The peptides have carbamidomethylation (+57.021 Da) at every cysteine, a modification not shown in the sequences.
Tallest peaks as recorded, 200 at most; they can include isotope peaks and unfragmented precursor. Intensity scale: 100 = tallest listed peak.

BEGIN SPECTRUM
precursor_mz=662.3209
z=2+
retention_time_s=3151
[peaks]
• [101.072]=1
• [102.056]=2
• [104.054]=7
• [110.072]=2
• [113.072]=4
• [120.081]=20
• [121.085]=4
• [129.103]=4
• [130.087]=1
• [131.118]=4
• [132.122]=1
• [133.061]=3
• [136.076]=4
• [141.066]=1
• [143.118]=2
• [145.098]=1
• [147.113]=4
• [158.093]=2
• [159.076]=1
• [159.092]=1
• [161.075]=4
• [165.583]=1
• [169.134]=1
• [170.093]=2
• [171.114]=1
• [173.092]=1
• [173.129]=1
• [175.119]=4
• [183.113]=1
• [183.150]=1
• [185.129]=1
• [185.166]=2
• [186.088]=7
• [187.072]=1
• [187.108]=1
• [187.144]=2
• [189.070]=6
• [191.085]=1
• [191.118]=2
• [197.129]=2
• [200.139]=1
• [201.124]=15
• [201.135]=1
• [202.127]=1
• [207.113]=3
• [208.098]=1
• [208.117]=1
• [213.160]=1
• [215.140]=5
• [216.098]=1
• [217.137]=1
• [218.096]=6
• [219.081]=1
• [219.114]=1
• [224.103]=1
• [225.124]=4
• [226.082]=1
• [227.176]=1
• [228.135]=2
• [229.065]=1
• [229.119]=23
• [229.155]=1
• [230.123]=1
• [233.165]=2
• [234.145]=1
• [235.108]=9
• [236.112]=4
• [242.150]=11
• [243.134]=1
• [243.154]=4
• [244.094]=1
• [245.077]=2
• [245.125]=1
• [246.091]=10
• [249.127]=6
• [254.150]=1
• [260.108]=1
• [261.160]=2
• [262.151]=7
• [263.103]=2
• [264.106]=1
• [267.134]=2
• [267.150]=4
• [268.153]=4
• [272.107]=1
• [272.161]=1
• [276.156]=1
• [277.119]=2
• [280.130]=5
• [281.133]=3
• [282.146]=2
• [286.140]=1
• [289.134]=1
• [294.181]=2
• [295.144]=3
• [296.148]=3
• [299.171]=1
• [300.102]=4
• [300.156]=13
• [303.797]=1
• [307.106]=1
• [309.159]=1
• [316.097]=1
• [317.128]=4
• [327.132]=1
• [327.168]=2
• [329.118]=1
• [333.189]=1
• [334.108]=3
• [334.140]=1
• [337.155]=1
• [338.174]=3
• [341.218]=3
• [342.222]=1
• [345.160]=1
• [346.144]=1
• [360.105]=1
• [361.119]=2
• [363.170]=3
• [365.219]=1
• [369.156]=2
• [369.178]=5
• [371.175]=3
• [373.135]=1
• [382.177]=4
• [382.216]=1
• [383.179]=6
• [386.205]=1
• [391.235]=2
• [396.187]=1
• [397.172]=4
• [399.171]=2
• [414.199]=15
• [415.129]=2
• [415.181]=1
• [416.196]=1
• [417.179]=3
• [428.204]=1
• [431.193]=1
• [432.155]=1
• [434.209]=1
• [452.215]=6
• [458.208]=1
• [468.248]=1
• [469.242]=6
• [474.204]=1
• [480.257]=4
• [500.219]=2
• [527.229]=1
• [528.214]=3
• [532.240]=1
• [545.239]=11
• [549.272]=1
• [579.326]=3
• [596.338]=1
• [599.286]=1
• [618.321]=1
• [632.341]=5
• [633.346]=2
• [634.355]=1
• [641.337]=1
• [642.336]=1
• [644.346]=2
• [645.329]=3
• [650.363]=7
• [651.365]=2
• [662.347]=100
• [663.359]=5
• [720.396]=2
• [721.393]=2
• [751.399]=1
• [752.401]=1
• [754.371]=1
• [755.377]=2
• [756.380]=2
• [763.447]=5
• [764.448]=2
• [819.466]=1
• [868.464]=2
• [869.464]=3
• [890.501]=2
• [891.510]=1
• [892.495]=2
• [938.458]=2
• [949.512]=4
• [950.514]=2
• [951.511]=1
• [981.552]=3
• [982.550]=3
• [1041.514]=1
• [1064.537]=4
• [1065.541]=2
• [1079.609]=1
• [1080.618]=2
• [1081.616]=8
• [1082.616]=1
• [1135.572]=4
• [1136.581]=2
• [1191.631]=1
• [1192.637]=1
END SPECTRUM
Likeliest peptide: GMAN(deam)GEIAVFASR, firm
PTMs: deamidation on N4 | Elemental formula: C56H90N16O19S | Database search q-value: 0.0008 | Neutral mass: 1322.627 Da
Interpreted peaks:
y1 +R 175.119
y2 +S 262.151
y3 +A 333.189
y4 +F 480.257
y5 +V 579.326
y6 +A 650.363
y7 +I 763.447
y8 +E 892.495
y9 +G 949.512
y10 +N(deam) 1064.537
y11 +A 1135.572
b2 +GM 189.070
b3 +A 260.108
b5 +N(deam)G 432.155
y1-17 158.093
y2-17 245.125
b5-17 415.129
a2 161.075
int(AN(deam)G) 244.094
int(GEI-18) 282.146
int(GEI) 300.156
int(AN(deam)GE) 373.135
int(N(deam)GEI) 415.181
Imm-E 102.056
Imm-M 104.054
Imm-F 120.081
Imm-F iso1 121.085
y6 iso1 651.365
y7 iso1 764.448
y9 iso1 950.514
y9 iso2 951.511
y10 iso1 1065.541
y11 iso1 1136.581

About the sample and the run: Sample organism: Actinia fragacea. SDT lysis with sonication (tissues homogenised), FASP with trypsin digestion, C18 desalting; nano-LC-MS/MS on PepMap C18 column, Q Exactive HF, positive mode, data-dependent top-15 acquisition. Sample details: extract: SDT buffer protein extract, trypsin digest. Digestion enzyme: trypsin. Instrument and fragmentation method: Q Exactive HF, HCD.